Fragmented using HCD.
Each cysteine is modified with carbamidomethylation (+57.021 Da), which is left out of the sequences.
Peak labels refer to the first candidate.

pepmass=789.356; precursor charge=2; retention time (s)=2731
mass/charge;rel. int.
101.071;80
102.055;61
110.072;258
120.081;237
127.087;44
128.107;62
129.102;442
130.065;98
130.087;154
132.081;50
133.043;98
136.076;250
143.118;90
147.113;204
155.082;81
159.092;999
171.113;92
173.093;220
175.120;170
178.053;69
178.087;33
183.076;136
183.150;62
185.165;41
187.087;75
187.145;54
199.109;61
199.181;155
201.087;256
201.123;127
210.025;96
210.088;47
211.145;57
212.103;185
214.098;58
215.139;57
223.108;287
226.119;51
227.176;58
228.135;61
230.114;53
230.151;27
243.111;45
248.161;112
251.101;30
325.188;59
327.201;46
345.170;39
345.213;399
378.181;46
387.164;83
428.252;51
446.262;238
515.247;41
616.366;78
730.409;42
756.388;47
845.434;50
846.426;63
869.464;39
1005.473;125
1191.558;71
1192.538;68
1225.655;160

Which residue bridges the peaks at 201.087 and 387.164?
The observed gap, 186.077, agrees with the residue mass of tryptophan (W), 186.079.

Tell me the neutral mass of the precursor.
It is 1576.697 Da, since (m/z − 1.00728) × 2 gives that value.

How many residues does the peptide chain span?
Length: 13 residues.

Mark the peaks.
mz,ion
147.11,y1 +K
248.16,y2 +T
345.21,y3 +P
446.26,y4 +T
616.37,y6 +GI
730.41,y7 +N
845.43,y8 +D
1005.47,y9 +C
1191.56,y10 +W
201.09,b2 +[Acetyl]-SA
387.16,b3 +W
129.10,y1-H2O
130.09,y1-NH3
230.15,y2-H2O
327.20,y3-H2O
428.25,y4-H2O
183.08,b2-H2O
102.06,a1
173.09,a2
143.12,internal GI-CO
171.11,internal GI
187.15,internal IT-CO
199.11,internal TP
215.14,internal IT
133.04,imm C(cam)
159.09,imm W

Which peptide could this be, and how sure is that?
1. [Acetyl]-SAWWCDNGITPTK (0.99)

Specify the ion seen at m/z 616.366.
The signal at m/z 616.366 is annotated y6: the last 6 residues (GITPTK), charge 1+.